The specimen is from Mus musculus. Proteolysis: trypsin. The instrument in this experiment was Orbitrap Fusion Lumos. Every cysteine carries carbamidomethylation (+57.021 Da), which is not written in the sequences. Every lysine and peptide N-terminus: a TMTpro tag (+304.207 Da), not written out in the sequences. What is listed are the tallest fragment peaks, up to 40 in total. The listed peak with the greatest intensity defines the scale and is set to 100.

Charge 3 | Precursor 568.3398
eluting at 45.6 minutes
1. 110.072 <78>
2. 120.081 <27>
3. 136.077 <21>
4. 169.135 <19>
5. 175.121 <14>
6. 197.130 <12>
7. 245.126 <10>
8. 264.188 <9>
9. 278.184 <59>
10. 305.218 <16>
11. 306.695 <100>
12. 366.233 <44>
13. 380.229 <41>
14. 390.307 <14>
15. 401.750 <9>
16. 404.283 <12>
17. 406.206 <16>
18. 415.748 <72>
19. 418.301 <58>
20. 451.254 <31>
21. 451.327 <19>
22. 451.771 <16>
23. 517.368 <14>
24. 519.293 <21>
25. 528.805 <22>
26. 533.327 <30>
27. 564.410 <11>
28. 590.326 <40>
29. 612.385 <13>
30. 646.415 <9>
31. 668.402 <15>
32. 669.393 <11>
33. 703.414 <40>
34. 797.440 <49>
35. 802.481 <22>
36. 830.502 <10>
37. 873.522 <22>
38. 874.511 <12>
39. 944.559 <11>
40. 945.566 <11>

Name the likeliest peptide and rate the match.
LHGFAAVLAIGSSR
Probability correct: 99%

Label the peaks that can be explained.
110.072: Imm-H
120.081: Imm-F
175.121: y1
245.126: y2-NH3
278.184: b2²⁺
305.218: cleaved tag
306.695: b3²⁺
380.229: b4²⁺
390.307: a1
401.750: y8²⁺
406.206: y4
415.748: b5²⁺
418.301: b1
519.293: y5
590.326: y6
612.385: b3
703.414: y7
802.481: y8
873.522: y9
944.559: y10
945.566: y10 M+1